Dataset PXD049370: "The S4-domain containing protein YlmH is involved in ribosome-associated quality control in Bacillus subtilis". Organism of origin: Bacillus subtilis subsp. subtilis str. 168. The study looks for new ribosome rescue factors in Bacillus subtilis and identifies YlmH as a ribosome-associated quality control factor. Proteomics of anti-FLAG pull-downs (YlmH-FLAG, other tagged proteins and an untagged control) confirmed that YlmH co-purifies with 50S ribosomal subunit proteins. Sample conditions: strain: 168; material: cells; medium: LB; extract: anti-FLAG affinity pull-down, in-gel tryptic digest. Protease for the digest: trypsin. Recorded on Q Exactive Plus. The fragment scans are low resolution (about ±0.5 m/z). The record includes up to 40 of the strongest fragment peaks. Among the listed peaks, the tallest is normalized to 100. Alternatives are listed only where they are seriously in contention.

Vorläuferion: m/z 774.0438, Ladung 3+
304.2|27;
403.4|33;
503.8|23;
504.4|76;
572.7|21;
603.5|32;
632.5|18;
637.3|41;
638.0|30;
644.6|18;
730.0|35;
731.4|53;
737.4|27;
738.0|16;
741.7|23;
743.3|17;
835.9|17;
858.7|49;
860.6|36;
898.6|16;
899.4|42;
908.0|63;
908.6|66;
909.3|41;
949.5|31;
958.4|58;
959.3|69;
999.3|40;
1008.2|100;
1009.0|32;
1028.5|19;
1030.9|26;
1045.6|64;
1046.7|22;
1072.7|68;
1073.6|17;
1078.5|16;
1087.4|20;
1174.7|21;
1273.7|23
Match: EAGM[Oxidation]TTVAAEC[Carbamidomethyl]LPDQKVNEIK, 0.90
Mods: oxidation on M4 and carbamidomethylation on C11
Calculated mass: 2319.1086 Da
Intensity explained: 23%
Cleavages seen: 7 of 20
Protein's organism: Bacillus subtilis
Residues the ladder does not order: E1-M4, V7-A9, E10-D14, Q15-V17, N18-E19, I20-K21
Peak labels:
b6++ 304.2
y12++ 737.4
y7 858.7
y16++ 908.0
b17++ 909.3
y17++ 958.4
b19++ 1030.9
b20-H2O++ 1078.5
b20++ or y20-H2O++ 1087.4